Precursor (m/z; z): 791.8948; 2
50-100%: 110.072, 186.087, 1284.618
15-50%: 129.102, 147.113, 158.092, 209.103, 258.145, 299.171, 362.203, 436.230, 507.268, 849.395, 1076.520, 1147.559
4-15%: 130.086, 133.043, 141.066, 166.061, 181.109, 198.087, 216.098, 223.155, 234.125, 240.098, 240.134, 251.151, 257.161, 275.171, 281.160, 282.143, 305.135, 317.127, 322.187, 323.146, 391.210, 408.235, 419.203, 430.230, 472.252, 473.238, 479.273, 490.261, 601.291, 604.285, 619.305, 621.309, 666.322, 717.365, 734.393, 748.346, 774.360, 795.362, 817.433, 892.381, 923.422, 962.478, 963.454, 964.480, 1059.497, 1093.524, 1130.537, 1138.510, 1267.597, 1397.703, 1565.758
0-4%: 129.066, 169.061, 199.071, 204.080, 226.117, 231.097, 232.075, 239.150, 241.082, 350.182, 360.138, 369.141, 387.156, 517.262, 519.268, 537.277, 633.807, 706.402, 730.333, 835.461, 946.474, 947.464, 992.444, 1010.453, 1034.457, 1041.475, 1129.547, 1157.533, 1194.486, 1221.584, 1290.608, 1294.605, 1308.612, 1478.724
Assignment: NAIHANLTEEQSQK
Conf.: near certain
Elemental formula: C65H107N21O25; Calculated monoisotopic mass: 1581.7747 Da; Share of listed intensity explained: 84%; Bonds covered: 12 of 13; Neutral mass: 1581.775 Da
Fragment ions: 147.113 [y1], 275.171 [y2], 362.203 [y3], 490.261 [y4], 619.305 [y5], 748.346 [y6], 849.395 [y7], 962.478 [y8], 1076.520 [y9], 1147.559 [y10], 1284.618 [y11], 1397.703 [y12], 186.087 [b2], 299.171 [b3], 436.230 [b4], 507.268 [b5], 621.309 [b6], 734.393 [b7], 964.480 [b9], 1093.524 [b10], 1221.584 [b11], 1308.612 [b12], 129.102 [y1-H2O], 130.086 [y1-NH3], 257.161 [y2-H2O], 258.145 [y2-NH3], 472.252 [y4-H2O], 473.238 [y4-NH3], 601.291 [y5-H2O], 730.333 [y6-H2O], 1059.497 [y9-NH3], 1129.547 [y10-H2O], 1130.537 [y10-NH3], 1267.597 [y11-NH3], 633.807 [y11-H2O^2], 169.061 [b2-NH3], 281.160 [b3-H2O], 282.143 [b3-NH3], 419.203 [b4-NH3], 604.285 [b6-NH3], 717.365 [b7-NH3], 817.433 [b8-H2O], 946.474 [b9-H2O], 947.464 [b9-NH3], 1290.608 [b12-H2O], 158.092 [a2], 408.235 [a4], 479.273 [a5], 706.402 [a7], 181.109 [int HA-CO], 198.087 [int QS-H2O], 209.103 [int HA], 216.098 [int QS], 223.155 [int IH-CO], 231.097 [int TE], 251.151 [int IH], 322.187 [int AIH], 323.146 [int HAN], 360.138 [int TEE], 110.072 [Imm-H]

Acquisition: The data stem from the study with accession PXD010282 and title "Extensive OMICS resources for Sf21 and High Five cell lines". The study covers Spodoptera frugiperda and Trichoplusia ni. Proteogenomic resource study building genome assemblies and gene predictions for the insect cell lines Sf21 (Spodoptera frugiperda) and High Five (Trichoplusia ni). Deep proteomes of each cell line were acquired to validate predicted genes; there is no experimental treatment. The sample: strain: Sf21; material: cells; extract: tryptic peptides, high pH reversed-phase prefractionated; method: MaxQuant Andromeda peak list, HCD FTMS. The proteins underwent trypsin digestion. Fragments with a clear isotope pattern were recalculated as singly charged ions.